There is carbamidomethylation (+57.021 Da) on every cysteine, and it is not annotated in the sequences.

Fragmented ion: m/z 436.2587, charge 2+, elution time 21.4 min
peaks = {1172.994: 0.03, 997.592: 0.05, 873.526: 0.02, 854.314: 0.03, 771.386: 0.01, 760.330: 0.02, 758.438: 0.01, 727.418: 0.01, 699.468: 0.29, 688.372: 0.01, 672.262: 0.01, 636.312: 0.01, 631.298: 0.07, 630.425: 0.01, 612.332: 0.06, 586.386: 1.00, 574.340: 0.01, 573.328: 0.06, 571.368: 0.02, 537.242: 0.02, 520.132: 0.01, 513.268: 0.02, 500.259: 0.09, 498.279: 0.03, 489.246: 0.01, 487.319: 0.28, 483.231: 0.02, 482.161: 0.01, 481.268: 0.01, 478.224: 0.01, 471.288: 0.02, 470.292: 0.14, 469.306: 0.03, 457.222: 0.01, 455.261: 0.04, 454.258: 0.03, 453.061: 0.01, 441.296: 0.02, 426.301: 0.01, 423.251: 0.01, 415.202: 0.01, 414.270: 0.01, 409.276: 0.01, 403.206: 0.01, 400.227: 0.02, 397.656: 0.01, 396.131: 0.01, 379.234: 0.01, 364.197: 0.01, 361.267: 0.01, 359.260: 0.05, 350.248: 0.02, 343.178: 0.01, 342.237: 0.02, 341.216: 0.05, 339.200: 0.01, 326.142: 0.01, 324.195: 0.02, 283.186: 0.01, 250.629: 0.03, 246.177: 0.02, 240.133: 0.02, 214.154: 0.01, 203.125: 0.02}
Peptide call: GDIVQIVK
Probability: 0.99
Next best: none
Modified residues: none | Error: -16.8 ppm | Share of listed intensity explained: 62% | Backbone bonds with an ion: 5 of 7 | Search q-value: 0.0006 | Protein match: RNA binding protein Jsn1 (PDIGIT_LOCUS7553, A0A9W4XVG3) | Location: 590-597 | Species: Periconia digitata | Neutral mass: 870.503 Da
Assignments: 586.386 y5; 699.468 y6; 487.319 y4; 470.292 y4-NH3; 341.216 internal-IVQ; 359.260 y3; 469.306 y4-H2O; 246.177 y2; 513.268 b5; 342.237 y3-NH3

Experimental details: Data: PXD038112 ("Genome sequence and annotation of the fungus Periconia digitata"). Biological source: Periconia digitata. Conditions of this sample: strain: Y3 (CNCM I-4278); material: mycelium. Cleavage enzyme: trypsin. The experiment used timsTOF Pro as its mass spectrometer.